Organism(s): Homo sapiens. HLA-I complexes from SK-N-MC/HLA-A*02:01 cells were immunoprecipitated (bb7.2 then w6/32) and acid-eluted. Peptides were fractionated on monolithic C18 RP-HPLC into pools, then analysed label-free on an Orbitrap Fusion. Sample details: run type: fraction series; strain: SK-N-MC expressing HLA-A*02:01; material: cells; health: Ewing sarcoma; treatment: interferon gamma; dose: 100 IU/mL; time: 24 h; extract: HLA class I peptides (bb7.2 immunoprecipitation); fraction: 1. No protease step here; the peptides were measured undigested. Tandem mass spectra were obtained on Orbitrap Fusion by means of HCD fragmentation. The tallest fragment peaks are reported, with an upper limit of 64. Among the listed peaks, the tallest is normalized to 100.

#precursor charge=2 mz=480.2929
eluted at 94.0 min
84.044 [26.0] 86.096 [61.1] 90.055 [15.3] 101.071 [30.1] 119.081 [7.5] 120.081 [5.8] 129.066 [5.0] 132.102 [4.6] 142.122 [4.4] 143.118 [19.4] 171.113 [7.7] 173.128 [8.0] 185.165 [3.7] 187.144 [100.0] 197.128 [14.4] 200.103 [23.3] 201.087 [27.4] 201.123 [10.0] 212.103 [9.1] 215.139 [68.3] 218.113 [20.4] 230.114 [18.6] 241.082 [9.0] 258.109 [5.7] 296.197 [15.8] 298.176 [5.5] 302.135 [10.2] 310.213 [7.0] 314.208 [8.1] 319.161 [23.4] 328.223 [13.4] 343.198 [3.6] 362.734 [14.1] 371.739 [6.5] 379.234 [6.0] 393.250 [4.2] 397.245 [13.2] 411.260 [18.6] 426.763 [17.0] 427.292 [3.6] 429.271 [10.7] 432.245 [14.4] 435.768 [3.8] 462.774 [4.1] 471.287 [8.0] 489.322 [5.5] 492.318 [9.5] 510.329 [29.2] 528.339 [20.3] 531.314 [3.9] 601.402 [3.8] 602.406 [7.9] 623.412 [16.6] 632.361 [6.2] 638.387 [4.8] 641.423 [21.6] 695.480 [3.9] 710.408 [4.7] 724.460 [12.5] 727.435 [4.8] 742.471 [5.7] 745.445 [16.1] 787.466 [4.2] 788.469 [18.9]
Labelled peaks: 187.144 -> a2; 215.139 -> b2; 86.096 -> immonium L/I; 101.071 -> immonium Q; 510.329 -> b5-H2O; 201.087 -> y2-NH3; 84.044 -> immonium Q-NH3; 319.161 -> y3; 200.103 -> y2-H2O; 641.423 -> b6; 218.113 -> y2; 528.339 -> b5; 230.114 -> int(TQ); 411.260 -> b4-H2O; 623.412 -> b6-H2O; 745.445 -> y7; 296.197 -> int(LTV-H2O); 90.055 -> y1; 197.128 -> b2-H2O; 432.245 -> y4; 328.223 -> b3; 724.460 -> b7-H2O; 429.271 -> b4; 302.135 -> y3-NH3; 201.123 -> int(TV); 212.103 -> int(TQ-H2O); 314.208 -> int(LTV); 173.128 -> int(TV-CO); 471.287 -> precursor-H2O 2+; 310.213 -> b3-H2O; 632.361 -> y6; 742.471 -> b7; 727.435 -> y7-H2O; 531.314 -> y5; 343.198 -> int(LTQ); 427.292 -> int(LLTV)
Candidate: TLLTVLTQA [near certain, 99%]
Mods: none
Elemental formula: C43H78N10O14
Mass error: +1.4 ppm
Cleavages seen: 7 of 8
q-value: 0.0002
Protein: Integrator complex subunit 2 (INTS2, Q9H0H0)
Protein's organism: Homo sapiens
Residues whose order the peaks leave open: T1-L2